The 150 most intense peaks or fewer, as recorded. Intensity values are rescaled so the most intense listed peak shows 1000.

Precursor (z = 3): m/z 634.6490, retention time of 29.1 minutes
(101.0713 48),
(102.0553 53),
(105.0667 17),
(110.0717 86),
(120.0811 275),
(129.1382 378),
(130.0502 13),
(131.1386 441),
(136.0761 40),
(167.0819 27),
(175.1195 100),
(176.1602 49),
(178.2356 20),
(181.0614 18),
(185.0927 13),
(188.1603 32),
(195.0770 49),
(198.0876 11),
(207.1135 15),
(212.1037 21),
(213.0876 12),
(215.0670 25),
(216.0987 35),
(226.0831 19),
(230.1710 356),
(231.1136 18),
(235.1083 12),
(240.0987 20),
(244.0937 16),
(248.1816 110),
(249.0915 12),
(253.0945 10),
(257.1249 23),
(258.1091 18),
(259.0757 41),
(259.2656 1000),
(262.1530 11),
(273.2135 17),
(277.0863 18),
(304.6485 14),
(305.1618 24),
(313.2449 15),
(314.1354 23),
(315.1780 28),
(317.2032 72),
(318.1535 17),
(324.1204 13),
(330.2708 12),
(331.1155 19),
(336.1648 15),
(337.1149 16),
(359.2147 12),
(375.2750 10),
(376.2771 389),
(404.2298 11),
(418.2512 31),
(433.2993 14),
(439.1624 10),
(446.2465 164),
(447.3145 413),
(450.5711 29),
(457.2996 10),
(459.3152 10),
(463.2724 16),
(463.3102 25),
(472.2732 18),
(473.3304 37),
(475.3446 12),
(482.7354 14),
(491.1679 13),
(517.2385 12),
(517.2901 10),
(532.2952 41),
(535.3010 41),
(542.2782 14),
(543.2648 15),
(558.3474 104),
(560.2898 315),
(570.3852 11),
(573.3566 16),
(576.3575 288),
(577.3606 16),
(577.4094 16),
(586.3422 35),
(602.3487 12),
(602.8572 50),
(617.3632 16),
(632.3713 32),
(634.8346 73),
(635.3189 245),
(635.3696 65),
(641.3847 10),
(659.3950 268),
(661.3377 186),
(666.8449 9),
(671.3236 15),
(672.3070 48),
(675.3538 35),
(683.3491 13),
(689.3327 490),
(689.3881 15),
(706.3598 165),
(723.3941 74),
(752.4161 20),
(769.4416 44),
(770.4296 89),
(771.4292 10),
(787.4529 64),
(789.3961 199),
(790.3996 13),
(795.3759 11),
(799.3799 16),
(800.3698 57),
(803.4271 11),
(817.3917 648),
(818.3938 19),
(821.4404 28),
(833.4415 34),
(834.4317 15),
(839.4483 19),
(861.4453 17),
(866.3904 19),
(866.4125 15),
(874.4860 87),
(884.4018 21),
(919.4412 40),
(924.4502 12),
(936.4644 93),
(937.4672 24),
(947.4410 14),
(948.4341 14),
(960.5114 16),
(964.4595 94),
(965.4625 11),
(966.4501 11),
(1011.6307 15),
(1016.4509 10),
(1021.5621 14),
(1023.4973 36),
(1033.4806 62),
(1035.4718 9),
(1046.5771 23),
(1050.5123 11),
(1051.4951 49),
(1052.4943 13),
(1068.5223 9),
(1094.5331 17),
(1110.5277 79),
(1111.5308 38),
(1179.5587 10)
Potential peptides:
1. (+229.16)-SENEQFSQM(+15.99)EAK(+229.16) - 0.99
PTMs: a TMT 6/10/11-plex tag on the N-terminus, oxidation on M9 and a TMT 6/10/11-plex tag on K12; Molecular formula: C74[13C]8H130N18[15N]2O29S; Monoisotopic mass: 1900.9242 Da; Precursor mass error: +0.5 ppm; Bond coverage: 11 of 11; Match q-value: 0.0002; Protein's organism: Bacillus subtilis; Order not fixed by the main ion series: none
Peak identities: Imm-Q = 101.0713, Imm-E = 102.0553, Imm-F = 120.0811, reporter ion = 129.1382, reporter ion = 131.1386, int. SQ-18 = 198.0876, int. FS-28 = 207.1135, int. SQ = 216.0987, int. EN-18 = 226.0831, cleaved tag = 230.1710, int. FS = 235.1083, int. EQ-18 = 240.0987, int. EN = 244.0937, int. M(+15.99)E-28 = 249.0915, int. EQ = 258.1091, int. M(+15.99)E-18 = 259.0757, int. M(+15.99)E = 277.0863, b1 = 317.2032, y1 = 376.2771, a2 = 418.2512, b2 = 446.2465, y2 = 447.3145, a3 = 532.2952, b3-18 = 542.2782, b3-17 = 543.2648, y3-18 = 558.3474, b3 = 560.2898, y3 = 576.3575, y3 M+1 = 577.3606, y4-64 = 659.3950, a4 = 661.3377, b4-18 = 671.3236, b4-17 = 672.3070, b4 = 689.3327, y4-17 = 706.3598, y4 = 723.3941, y5-64 = 787.4529, a5 = 789.3961, a5 M+1 = 790.3996, b5-18 = 799.3799, b5-17 = 800.3698, b5 = 817.3917, b5 M+1 = 818.3938, y5-18 = 833.4415, y5-17 = 834.4317, y6-64 = 874.4860, a6 = 936.4644, a6 M+1 = 937.4672, b6-17 = 947.4410, b6 = 964.4595, b6 M+1 = 965.4625, y7-64 = 1021.5621, a7 = 1023.4973, b7-18 = 1033.4806, b7 = 1051.4951, b7 M+1 = 1052.4943, y7-17 = 1068.5223, b8 = 1179.5587

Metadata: This sample is of Bacillus subtilis PY79 origin. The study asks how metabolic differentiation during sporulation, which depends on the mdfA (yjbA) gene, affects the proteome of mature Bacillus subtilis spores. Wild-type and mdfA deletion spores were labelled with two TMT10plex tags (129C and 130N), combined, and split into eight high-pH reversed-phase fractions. Conditions of this sample: strain: PY79; material: mature spores; extract: high pH reversed-phase peptide fraction; fraction: 1. Digestion: trypsin. Tandem mass spectra were obtained on Orbitrap Fusion.